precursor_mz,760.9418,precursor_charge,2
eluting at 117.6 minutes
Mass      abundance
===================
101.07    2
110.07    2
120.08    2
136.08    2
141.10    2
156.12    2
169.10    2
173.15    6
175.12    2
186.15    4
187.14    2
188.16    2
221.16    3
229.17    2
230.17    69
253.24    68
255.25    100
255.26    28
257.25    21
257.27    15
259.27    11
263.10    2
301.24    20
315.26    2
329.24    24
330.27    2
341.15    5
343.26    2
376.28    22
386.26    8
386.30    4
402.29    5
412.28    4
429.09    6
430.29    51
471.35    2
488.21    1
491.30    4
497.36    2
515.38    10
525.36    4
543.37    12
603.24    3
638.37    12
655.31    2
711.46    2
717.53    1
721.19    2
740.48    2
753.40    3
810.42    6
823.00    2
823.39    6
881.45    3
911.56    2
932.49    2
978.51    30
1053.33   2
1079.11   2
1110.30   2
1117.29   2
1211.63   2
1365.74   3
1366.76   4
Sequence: [+229.1629]-VTIPAGDFDK[+229.1629]
Est. probability: 99%
Alternative assignments: none found
Molecular formula: C64[13C]8H115N13[15N]2O20 | Precursor mass error: +2.5 ppm | Bonds covered: 9 of 9 | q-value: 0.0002 | Source protein: Complement C3-like (A0A3Q2EAS2) | Position in protein: 91-100 | Precursor neutral mass: 1519.869 Da
Fragment annotation:
ion	m/z
cleaved tag	230.17
b2	430.29
y7	978.51
b1	329.24
y1	376.28
a1	301.24
b3	543.37
y3	638.37
a3	515.38
y5	810.42
int. PAGD	341.15
a2	402.29
b3-H2O	525.36
b2-H2O	412.28
y2	491.30
y6	881.45
int. PAGDFD	603.24
y4	753.40
immonium F	120.08
b5	711.46
int. PAGDF	488.21

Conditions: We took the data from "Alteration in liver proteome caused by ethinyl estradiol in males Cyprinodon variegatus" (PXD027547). The sample derives from Cyprinodon variegatus. Conditions of this sample: run type: fraction series; material: liver; sex: male; TMT mix: 5 ethinyl estradiol 100 ng/L pools and 5 solvent control (DMSO) pools; time: 7 days exposure. The proteins had been digested by trypsin. Spectra were acquired on LTQ Orbitrap Elite.